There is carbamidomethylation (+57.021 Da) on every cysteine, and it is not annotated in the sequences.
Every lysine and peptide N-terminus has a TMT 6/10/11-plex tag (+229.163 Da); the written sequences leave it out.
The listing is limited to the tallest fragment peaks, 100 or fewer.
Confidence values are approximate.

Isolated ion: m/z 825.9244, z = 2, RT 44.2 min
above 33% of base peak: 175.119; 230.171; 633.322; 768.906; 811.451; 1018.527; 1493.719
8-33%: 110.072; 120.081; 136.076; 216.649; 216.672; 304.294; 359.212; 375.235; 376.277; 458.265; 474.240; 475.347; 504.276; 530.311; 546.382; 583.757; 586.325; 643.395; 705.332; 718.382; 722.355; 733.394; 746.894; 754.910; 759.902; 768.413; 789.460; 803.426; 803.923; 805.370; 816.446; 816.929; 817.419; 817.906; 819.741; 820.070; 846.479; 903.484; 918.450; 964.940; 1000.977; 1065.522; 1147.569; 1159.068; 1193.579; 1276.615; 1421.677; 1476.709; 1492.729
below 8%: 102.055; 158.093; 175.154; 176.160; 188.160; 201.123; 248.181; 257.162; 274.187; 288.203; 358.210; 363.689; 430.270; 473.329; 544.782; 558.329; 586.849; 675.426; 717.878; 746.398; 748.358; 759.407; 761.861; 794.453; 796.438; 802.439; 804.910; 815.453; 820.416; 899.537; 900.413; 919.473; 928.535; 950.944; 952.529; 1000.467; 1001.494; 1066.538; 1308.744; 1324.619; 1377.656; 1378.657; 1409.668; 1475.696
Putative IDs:
  PMQFLGDEETVR [99%]
PTMs: only the fixed ones | Theoretical neutral mass: 1649.8286 Da | Mass error: +3.4 ppm | Cleavages seen: 11 of 11 | Source protein: Phosphoglycerate mutase 1 (Pgam1, P25113)
Peak identities:
  230.171 whole tag
  633.322 y5
  175.119 y1
  1018.527 b7
  586.325 b3
  817.419 parent-NH3++
  733.394 b4
  846.479 b5
  458.265 b2
  375.235 y3
  1147.569 b8
  1276.615 b9
  504.276 y4
  805.370 y7
  1065.522 y9
  816.929 parent-H2O++
  1193.579 y10
  1476.709 b11
  918.450 y8
  120.081 imm(F)
  903.484 b6
  430.270 a2
  102.055 imm(E)
  1324.619 y11
  1378.657 b10 isotope
  257.162 y2-NH3
  1001.494 b7-NH3
  1377.656 b10
  274.187 y2
  158.093 y1-NH3
  358.210 y3-NH3
  558.329 a3
  748.358 y6

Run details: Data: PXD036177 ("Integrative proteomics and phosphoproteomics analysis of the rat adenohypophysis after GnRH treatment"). The specimen is from Rattus norvegicus. Recorded for this sample: material: adenohypophysis; multiplexed conditions: negative control and GnRH (gonadorelin) treated. The protease used was trypsin. Which instrument and fragmentation? Q Exactive HF and HCD.